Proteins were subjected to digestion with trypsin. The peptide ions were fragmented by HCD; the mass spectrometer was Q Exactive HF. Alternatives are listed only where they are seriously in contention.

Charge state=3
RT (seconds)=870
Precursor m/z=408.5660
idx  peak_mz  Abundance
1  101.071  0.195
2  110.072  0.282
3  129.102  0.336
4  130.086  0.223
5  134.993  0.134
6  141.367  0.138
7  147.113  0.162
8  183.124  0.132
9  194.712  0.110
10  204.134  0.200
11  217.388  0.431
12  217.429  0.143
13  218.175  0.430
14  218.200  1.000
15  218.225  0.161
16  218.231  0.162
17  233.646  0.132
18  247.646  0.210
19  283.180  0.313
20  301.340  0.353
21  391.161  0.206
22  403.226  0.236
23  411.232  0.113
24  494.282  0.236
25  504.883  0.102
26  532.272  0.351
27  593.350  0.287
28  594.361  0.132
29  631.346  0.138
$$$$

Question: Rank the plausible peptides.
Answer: HRVTVVEAQGK [very high, 99%]

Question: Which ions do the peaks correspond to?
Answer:
y5 532.272
y1-H2O 129.102
b5 593.350
imm(H) 110.072
y4 403.226
b4 494.282
y1-NH3 130.086
b4++ 247.646
y2 204.134
imm(Q) 101.071
y1 147.113
y6 631.346
b7++ 411.232

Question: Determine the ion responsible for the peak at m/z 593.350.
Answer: The signal at m/z 593.350 is annotated b5: the first 5 residues (HRVTV), charge 1+.

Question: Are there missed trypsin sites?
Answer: The chain stayed uncut after R2, which makes 1.

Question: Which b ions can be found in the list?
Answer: b4, b5 and b7.

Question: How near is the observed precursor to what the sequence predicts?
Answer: Theoretical m/z 408.5667; mass error -1.7 ppm.